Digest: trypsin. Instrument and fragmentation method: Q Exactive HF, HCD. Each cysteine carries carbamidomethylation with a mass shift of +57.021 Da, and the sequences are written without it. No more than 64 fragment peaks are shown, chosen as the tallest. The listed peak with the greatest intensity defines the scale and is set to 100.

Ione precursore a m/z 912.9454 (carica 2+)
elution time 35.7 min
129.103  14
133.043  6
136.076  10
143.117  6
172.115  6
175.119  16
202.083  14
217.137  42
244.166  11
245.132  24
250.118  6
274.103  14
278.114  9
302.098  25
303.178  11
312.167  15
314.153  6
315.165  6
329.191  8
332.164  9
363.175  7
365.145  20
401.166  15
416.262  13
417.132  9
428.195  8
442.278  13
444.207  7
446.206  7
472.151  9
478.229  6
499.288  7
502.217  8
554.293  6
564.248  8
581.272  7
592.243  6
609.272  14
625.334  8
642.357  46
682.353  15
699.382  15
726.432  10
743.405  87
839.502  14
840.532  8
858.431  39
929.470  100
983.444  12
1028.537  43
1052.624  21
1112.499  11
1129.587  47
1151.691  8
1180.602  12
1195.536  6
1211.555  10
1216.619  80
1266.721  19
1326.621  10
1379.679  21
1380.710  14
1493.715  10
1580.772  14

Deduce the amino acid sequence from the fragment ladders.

The precursor, m/z 912.9454 with charge state 2+, has neutral mass 1823.876 Da.

From the C-terminus, the y series, with water plus one proton (19.018) as its origin:
y1 175.119: +156.101 = R
y2 303.178: +128.059 = Q
y3 416.262: +113.084 = L/I
y5 642.357: +226.095 = a gap, perhaps E + P
y6 743.405: +101.048 = T
y7 858.431: +115.026 = D
y8 929.470: +71.039 = A
y9 1028.537: +99.067 = V
y10 1129.587: +101.050 = T
y11 1216.619: +87.032 = S
y12 1379.679: +163.060 = Y
y13 1493.715: +114.036 = N
Last y -> MH+ (whole peptide): 331.17 = a gap, not read here

b ions: N-terminus first, starting mass one proton (1.007):
b2 245.132: +244.125 = a gap, perhaps F + P, or L/I + M
b3 332.164: +87.032 = S
b4 446.206: +114.042 = N
b5 609.272: +163.066 = Y

Combined: [244.125]SNYSTVADT[226.095]LQR. These steps give only the mass of each gap. Read L as L or I.

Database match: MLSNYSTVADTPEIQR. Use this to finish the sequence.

The gap of 244.125 is ML, calculated 244.125.
The gap of 226.095 is PE, calculated 226.095.
The peptide's calculated mass is 1823.872 Da.

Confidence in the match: 99%
Ions assigned: {"immonium Y": 136.076, "y1": 175.119, "int SN": 202.083, "a2": 217.137, "b2": 245.132, "int NY-CO": 250.118, "int NY": 278.114, "y2": 303.178, "b3-H2O": 314.153, "int LSN": 315.165, "b3": 332.164, "int SNY": 365.145, "y3": 416.262, "b4-H2O": 428.195, "b4": 446.206, "int LSNY": 478.229, "a5": 581.272, "b5-NH3": 592.243, "b5": 609.272, "y5-NH3": 625.334, "y5": 642.357, "y6": 743.405, "y7": 858.431, "y8": 929.470, "y9": 1028.537, "y10": 1129.587, "y11": 1216.619, "y12": 1379.679, "y13": 1493.715}
Likely co-fragmented peptide: TEAAEIVEGEDSAYSVR, charge 2, m/z 913.43; its peaks: b5 502.217, y6 682.353, y9 983.444, y11 1211.555